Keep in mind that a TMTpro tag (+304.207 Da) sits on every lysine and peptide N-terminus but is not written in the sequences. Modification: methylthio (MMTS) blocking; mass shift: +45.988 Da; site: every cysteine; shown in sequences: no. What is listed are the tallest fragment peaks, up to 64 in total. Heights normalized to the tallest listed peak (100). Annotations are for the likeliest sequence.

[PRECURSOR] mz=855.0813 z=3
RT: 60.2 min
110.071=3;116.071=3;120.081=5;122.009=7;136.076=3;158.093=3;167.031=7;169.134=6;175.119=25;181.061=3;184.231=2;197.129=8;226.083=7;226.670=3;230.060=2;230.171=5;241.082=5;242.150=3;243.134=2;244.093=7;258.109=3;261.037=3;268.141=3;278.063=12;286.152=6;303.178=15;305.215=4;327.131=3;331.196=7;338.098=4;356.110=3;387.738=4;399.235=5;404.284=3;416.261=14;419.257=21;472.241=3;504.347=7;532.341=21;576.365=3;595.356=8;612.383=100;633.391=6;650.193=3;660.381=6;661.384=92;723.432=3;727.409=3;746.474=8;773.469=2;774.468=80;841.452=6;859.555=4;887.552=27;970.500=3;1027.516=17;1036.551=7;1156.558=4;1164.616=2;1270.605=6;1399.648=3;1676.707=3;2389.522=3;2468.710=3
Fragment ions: 158.093 y1-NH3, 169.134 int. PV-CO, 175.119 y1, 197.129 int. PV, 226.083 int. EN-H2O, 242.150 int. LQ, 243.134 int. IE, 244.093 int. EN, 258.109 int. QE, 278.063 int. CQ, 286.152 y2-NH3, 303.178 y2, 305.215 whole tag, 327.131 int. NDP, 399.235 y3-NH3, 416.261 y3, 419.257 b1, 504.347 a2, 532.341 b2, 595.356 y5-NH3, 612.383 y5, 633.391 a3, 661.384 b3, 727.409 y6, 746.474 a4, 774.468 b4, 841.452 y7, 859.555 a5, 887.552 b5, 970.500 y8, 1027.516 y9, 1036.551 b6, 1156.558 y10, 1164.616 b7, 1270.605 y11, 1399.648 y12, 1676.707 y14
Leading candidate: NIELICQENEGENDPVLQR 0.99
Modifications: only the fixed ones | Calculated mass: 2562.2379 Da | Mass error: -6.2 ppm | From protein: Microtubule-associated protein RP/EB family member 1 (MAPRE1, Q15691) | Taxon: Homo sapiens | Residues the ladder does not order: P15-V16

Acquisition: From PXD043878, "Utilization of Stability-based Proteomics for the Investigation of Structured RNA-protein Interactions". The sample was obtained from Homo sapiens. Proteins were digested with trypsin. Instrument = Orbitrap Exploris 480; fragmentation = HCD.